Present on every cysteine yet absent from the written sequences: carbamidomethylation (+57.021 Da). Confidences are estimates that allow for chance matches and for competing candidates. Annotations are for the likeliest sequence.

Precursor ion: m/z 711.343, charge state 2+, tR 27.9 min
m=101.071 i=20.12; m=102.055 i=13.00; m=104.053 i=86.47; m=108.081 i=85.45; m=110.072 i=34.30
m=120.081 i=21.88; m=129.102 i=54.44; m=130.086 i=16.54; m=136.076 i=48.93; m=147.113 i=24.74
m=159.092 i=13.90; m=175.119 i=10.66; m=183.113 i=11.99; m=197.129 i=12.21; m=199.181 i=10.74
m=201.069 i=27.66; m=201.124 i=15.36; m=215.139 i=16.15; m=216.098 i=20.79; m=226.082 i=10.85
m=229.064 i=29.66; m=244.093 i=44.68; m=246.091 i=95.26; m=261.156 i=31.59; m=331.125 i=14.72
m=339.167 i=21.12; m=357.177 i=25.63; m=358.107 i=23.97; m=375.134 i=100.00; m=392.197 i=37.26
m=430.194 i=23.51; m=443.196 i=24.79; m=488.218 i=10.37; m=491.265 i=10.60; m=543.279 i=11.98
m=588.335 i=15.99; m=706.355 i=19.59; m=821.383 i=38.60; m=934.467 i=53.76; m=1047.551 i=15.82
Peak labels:
y1 +K 147.113
y2 +N 261.156
y3 +M 392.197
y4 +V 491.265
y6 +TN 706.355
y7 +D 821.383
y8 +I 934.467
y9 +I 1047.551
b2 +MN 246.091
b3 +E 375.134
b4 +I 488.218
y1-H2O 129.102
y1-NH3 130.086
b2-NH3 229.064
b3-NH3 358.107
internal TN 216.098
internal NE-H2O 226.082
internal NE 244.093
internal DTN 331.125
internal NEI-H2O 339.167
internal NEI 357.177
internal DTNV 430.194
imm. E 102.055
imm. M 104.053
Peptide call: MNEIIDTNVMNK - 99%
Mods: none | Molecular formula: C58H100N16O21S2 | Matched intensity: 68% | Bond coverage: 9 of 11 | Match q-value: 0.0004 | Measured neutral mass: 1420.671 Da

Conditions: The sample is from Plasmodium falciparum 3D7. Conditions of this sample: strain: 3D7; genotype: PfMed31 HA-tagged; treatment: bait: PfMed31-HA. Digestion protease: trypsin. Source instrument: Q Exactive.